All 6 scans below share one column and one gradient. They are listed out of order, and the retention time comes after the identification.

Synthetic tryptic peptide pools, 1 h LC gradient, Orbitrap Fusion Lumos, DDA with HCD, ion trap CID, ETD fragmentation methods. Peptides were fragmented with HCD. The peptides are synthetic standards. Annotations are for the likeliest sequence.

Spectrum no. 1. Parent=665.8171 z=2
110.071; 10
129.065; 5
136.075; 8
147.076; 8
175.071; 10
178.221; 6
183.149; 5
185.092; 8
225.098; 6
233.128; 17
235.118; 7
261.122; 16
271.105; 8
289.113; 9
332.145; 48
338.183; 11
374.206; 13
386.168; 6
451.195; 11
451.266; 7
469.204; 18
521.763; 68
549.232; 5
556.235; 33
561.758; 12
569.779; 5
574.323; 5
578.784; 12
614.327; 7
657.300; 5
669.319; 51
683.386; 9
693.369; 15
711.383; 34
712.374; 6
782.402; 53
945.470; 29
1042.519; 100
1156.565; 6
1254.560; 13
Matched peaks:
110.071,immonium H
136.075,immonium Y
147.076,a2
175.071,b2
185.092,int PS
225.098,int SH
235.118,int HP
261.122,a3
271.105,b3-H2O
289.113,b3
332.145,y3
338.183,int LSH
374.206,int PYL
386.168,b4
451.195,y4-H2O
451.266,int LLSH
469.204,y4
521.763,y9²⁺
549.232,b5
556.235,y5
569.779,y10-H2O²⁺
574.323,int PYLLS
578.784,y10²⁺
657.300,precursor-NH3²⁺
669.319,y6
711.383,int PYLLSH
782.402,y7
945.470,y8
1042.519,y9
1156.565,y10
Proposed peptides:
1) SSNPYLLSHPSE 99%
Recorded at 28.4 min

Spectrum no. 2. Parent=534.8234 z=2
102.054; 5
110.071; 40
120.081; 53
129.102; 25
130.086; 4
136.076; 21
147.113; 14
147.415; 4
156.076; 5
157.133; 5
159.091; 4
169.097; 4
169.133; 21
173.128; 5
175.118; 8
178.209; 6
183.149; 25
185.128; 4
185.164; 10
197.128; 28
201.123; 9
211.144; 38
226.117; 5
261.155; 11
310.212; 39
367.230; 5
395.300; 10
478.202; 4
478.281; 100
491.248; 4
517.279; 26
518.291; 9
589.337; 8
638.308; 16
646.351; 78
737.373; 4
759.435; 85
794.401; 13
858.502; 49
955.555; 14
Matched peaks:
129.102,y1-H2O
130.086,y1-NH3
147.113,y1
169.133,int PV-CO
173.128,int SL-CO
183.149,a2
197.128,int PV
201.123,int SL
211.144,b2
261.155,y2
310.212,b3
367.230,int PVLG
478.281,y10²⁺
518.291,y5
646.351,y7
759.435,y8
858.502,y9
955.555,y10
Proposed peptides:
1) LPVLGAGSLNK 99%
Recorded at 34.5 min

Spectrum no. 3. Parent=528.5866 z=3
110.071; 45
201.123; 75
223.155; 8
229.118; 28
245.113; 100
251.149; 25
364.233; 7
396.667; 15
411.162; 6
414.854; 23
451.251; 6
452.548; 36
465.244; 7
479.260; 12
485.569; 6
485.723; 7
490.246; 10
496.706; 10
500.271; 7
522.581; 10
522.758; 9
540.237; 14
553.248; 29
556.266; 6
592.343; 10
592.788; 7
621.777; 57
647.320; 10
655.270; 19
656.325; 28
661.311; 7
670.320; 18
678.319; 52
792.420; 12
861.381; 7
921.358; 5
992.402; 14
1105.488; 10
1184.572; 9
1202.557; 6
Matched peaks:
110.071,immonium H
201.123,a2
223.155,int LH-CO
229.118,b2
245.113,y2
251.149,int LH
364.233,int ILH
396.667,y7²⁺
411.162,int HDGT
414.854,y11³⁺
452.548,y12³⁺
465.244,b8²⁺
479.260,b4
490.246,y13³⁺
496.706,y9²⁺
522.581,precursor-H2O³⁺
522.758,b9²⁺
540.237,y5
553.248,y10²⁺
592.343,b5
592.788,b11-H2O²⁺
621.777,y11²⁺
655.270,y6
661.311,b12-H2O²⁺
670.320,b12²⁺
678.319,y12²⁺
792.420,b7
992.402,y9
1105.488,y10
1184.572,b11-H2O
Proposed peptides:
1) DILHLAEHDGTHPE 99%
Recorded at 31.2 min

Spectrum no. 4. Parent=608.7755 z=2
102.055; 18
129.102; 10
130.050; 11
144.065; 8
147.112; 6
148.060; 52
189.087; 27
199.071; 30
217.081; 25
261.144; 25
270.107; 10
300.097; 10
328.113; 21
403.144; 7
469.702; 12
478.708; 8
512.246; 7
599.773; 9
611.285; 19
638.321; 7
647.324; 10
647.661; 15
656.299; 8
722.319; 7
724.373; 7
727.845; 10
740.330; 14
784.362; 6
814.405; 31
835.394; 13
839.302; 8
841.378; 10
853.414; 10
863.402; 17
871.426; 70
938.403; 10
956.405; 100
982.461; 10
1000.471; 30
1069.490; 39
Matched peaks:
102.055,immonium E
130.050,y1-H2O
148.060,y1
189.087,a2
199.071,b2-H2O
217.081,b2
261.144,y2
328.113,b3-H2O
403.144,b4
469.702,b9-H2O²⁺
478.708,b9²⁺
599.773,precursor-H2O²⁺
656.299,b6
784.362,b7
814.405,y7
841.378,b8
853.414,y8-H2O
871.426,y8
938.403,b9-H2O
956.405,b9
982.461,y9-H2O
1000.471,y9
1069.490,b10
Proposed peptides:
1) DTEGPRQGDLE 99%
Recorded at 17.9 min

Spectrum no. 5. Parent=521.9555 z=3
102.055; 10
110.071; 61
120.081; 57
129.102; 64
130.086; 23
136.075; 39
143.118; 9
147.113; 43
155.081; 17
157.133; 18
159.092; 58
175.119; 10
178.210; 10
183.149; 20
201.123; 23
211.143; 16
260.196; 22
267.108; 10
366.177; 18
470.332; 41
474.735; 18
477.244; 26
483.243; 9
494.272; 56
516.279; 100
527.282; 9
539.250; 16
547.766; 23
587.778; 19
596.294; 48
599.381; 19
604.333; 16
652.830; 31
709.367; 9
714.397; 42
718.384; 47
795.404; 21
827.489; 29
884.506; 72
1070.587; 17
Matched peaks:
102.055,immonium E
110.071,immonium H
129.102,y1-H2O
130.086,y1-NH3
147.113,y1
159.092,immonium W
211.143,b2-NH3
260.196,y2
267.108,int EH
366.177,int VEH
470.332,y4
474.735,b8-NH3²⁺
477.244,b4-NH3
483.243,b8²⁺
494.272,b4
516.279,precursor-NH3³⁺
527.282,y9-NH3²⁺
539.250,b9-NH3²⁺
547.766,b9²⁺
587.778,b10-NH3²⁺
596.294,b10²⁺
599.381,y5
604.333,y10²⁺
652.830,b11²⁺
709.367,b12²⁺
714.397,y6
718.384,y12²⁺
827.489,y7
884.506,y8
1070.587,y9
Proposed peptides:
1) KVEHWGLDEPLLK 99%
Recorded at 35.0 min

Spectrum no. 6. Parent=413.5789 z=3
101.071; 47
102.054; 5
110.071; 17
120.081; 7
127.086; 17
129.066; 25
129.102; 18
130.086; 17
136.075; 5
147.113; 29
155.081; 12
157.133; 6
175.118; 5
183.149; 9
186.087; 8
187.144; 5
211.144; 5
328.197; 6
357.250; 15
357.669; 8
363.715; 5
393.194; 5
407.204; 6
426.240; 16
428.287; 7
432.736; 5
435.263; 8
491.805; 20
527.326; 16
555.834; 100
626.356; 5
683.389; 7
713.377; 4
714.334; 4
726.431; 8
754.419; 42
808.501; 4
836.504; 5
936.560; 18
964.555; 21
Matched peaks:
101.071,a2
102.054,immonium E
129.066,b2
129.102,y1-H2O
130.086,y1-NH3
147.113,y1
183.149,int PI-CO
186.087,b3
211.144,int PI
357.250,y3
428.287,y4
432.736,b10-H2O²⁺
435.263,y8²⁺
491.805,y9²⁺
527.326,y10²⁺
555.834,y11²⁺
Proposed peptides:
1) GAGALERGVAPIK 99%
Recorded at 24.2 min